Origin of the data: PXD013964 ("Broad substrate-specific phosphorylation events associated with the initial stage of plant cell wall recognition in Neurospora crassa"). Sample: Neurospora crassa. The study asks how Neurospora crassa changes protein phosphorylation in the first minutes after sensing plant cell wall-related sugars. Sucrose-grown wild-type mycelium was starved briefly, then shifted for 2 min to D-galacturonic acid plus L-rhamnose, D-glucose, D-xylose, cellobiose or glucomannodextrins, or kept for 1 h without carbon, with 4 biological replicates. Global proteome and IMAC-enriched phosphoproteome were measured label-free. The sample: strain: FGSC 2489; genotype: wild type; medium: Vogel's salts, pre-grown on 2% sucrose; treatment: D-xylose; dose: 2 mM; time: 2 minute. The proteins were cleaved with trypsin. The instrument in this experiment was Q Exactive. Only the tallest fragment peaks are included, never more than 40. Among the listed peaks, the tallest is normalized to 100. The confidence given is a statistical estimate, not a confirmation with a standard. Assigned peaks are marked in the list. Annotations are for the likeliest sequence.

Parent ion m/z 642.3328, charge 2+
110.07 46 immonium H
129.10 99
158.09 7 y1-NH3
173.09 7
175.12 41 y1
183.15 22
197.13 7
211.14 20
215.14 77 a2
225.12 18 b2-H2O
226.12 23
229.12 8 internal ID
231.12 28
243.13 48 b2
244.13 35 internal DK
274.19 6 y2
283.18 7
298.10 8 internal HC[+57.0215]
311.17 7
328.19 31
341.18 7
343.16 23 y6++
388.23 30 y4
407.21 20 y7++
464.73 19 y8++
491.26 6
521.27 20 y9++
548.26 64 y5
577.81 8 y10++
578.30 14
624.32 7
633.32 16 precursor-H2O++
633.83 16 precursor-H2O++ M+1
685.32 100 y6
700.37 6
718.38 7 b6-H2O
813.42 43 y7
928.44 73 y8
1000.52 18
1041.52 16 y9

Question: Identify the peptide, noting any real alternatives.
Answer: ELIDKHC[+57.0215]GGVR
Match probability: 99%
Alternative assignments: -

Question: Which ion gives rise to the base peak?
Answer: Ion y6 is the peak at m/z 685.32: the last 6 residues (HCGGVR), charge 1+.

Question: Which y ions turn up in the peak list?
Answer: y1, y2, y4, y5, y6, y7, y8, y9 and y10.

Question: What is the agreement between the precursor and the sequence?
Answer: Expected m/z 642.3299; deviation +4.5 ppm.

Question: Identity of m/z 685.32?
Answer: The signal at m/z 685.32 is annotated y6: the last 6 residues (HCGGVR), charge 1+.